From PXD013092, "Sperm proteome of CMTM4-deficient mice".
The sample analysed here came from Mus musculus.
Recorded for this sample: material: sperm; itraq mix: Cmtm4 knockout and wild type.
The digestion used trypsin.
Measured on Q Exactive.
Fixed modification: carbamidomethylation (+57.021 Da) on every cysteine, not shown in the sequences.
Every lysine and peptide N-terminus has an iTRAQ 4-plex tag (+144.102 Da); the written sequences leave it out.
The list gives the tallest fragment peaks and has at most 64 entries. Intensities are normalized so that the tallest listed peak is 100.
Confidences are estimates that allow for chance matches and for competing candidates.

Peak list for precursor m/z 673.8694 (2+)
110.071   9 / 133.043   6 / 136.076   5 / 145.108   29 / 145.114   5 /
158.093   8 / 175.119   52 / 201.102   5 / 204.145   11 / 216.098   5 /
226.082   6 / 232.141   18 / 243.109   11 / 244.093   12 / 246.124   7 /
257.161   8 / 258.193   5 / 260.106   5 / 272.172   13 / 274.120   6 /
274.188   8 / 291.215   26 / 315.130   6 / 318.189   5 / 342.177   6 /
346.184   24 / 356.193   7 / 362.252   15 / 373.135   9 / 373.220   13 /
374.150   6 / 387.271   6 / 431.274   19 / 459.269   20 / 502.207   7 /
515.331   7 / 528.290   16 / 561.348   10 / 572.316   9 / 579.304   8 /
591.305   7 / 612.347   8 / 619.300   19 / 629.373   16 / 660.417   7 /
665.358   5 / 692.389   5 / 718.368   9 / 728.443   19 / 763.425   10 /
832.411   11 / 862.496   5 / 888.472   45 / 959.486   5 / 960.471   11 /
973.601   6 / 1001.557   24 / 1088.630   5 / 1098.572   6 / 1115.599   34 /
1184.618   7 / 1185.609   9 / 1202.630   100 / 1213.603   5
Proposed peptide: SNLCVNQIVR [0.99]
Mods: only the fixed ones
Elemental formula: C53[13C]3H99N18[15N]O17S
Precursor error: -1.2 ppm
From protein: Isovaleryl-CoA dehydrogenase, mitochondrial (Ivd, Q9JHI5)
Position in protein: 131-140
Order not shown by the fragments: none
Peak assignments: 175.12 [y1+]; 888.47 [y7+]; 1115.60 [y9+]; 145.11 [intact tag]; 346.18 [b2+]; 1001.56 [y8+]; 459.27 [b3+]; 728.44 [y6+]; 619.30 [b4+]; 431.27 [a3+]; 232.14 [b1+]; 629.37 [y5+]; 832.41 [b6+]; 204.15 [a1+]; 243.11 [int(NQ)]; 960.47 [b7+]; 718.37 [b5+]; 158.09 [y1-NH3+]; 257.16 [y2-NH3+]; 612.35 [y5-NH3+]; 274.19 [y2+]; 591.31 [a4+]; 502.21 [int(CVNQ)]; 356.19 [int(NQI)]; 515.33 [y4+]; 1098.57 [y9-NH3+]; 274.12 [int(LC)]; 374.15 [int(CVN)]; 342.18 [int(VNQ)]; 133.04 [Imm-C(cam)]; 387.27 [y3+]; 318.19 [a2+]; 665.36 [p-NH3++]; 260.11 [int(CV)]